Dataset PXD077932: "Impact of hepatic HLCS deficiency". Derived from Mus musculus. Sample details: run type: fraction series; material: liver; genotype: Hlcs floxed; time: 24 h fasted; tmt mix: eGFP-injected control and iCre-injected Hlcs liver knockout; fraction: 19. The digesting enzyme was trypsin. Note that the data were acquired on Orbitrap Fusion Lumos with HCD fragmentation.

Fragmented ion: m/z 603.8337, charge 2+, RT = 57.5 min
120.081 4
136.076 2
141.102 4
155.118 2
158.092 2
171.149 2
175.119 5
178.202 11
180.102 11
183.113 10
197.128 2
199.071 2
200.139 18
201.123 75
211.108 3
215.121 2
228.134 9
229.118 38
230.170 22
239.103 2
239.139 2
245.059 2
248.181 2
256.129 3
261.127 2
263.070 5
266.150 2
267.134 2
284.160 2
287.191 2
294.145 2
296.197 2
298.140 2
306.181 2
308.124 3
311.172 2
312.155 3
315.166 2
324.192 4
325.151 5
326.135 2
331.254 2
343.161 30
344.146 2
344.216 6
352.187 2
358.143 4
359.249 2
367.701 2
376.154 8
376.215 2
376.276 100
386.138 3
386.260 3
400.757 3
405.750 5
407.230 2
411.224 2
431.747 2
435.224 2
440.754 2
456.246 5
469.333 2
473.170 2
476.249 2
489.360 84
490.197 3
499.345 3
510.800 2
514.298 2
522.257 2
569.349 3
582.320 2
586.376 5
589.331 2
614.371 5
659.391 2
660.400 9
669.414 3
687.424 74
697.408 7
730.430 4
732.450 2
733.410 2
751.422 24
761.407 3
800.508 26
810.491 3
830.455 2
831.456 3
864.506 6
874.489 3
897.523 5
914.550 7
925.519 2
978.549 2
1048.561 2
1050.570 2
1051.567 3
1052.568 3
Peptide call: DLNLM(ox)DIK(tmt) (near certain, 98%)
Mods: oxidation on M5 and a TMT 6/10/11-plex tag on K8
Explained intensity: 73%
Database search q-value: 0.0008
Precursor neutral mass: 1205.653 Da
Residues the ladder does not order: D1-L2, M5-D6
Assignments: 200.14 (internal LN-CO), 201.12 (a2), 211.11 (b2-H2O), 228.13 (internal LN), 229.12 (b2), 230.17 (tag ion), 261.13 (internal LM(ox)), 263.07 (internal M(ox)D), 315.17 (a3), 325.15 (b3-H2O), 326.14 (b3-NH3), 343.16 (b3), 344.22 (y4-CH4SO^2), 359.25 (y1-NH3), 367.70 (y4-NH3^2), 376.15 (internal LM(ox)D), 376.22 (y4^2), 376.28 (y1), 456.25 (b4), 489.36 (y2), 490.20 (internal NLM(ox)D), 586.38 (y3-H2O), 687.42 (y4-CH4SO), 733.41 (y4-H2O), 751.42 (y4), 800.51 (y5-CH4SO), 864.51 (y5), 914.55 (y6-CH4SO), 978.55 (y6)